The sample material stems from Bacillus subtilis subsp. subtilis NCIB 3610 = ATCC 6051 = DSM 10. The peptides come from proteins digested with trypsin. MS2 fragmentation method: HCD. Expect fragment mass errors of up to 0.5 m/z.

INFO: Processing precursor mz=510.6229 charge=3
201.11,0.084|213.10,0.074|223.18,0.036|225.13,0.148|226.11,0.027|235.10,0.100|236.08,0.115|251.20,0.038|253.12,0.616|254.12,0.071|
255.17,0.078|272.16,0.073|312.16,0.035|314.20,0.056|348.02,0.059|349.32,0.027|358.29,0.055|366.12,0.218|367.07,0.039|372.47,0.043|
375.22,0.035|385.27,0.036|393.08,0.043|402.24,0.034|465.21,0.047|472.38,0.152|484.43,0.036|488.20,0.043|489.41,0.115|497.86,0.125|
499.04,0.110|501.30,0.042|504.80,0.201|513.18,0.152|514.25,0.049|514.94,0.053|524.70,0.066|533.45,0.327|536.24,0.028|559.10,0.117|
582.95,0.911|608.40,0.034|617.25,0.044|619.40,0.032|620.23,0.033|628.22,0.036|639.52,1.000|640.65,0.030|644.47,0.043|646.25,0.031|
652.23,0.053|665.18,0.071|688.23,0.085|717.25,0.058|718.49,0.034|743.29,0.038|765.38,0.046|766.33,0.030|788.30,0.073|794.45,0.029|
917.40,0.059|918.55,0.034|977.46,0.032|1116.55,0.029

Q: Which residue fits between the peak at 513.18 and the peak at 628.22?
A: The match is aspartate (D): gap 115.04, residue mass 115.03.

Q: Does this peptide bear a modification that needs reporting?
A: No, none to report.

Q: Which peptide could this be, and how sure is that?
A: DHLVAPLRDQLPR [very high]

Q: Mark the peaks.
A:
y(2) 272.16
y(3) 385.27
y(4) 513.18
y(5) 628.22
y(8)++ 497.86
y(9)++ 533.45
y(10)++ 582.95
y(11)++ 639.52
y(12)+++ 472.38
b(2) 253.12
b(3) 366.12
b(4) 465.21
b(5) 536.24
b(2)-H2O 235.10
b(2)-NH3 236.08
a(2) 225.13
prec-H2O+++ 504.80
b(3) iso1 367.07
y(4) iso1 514.25

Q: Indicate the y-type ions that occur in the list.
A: y2, y3, y4, y5, y8, y9, y10, y11 and y12.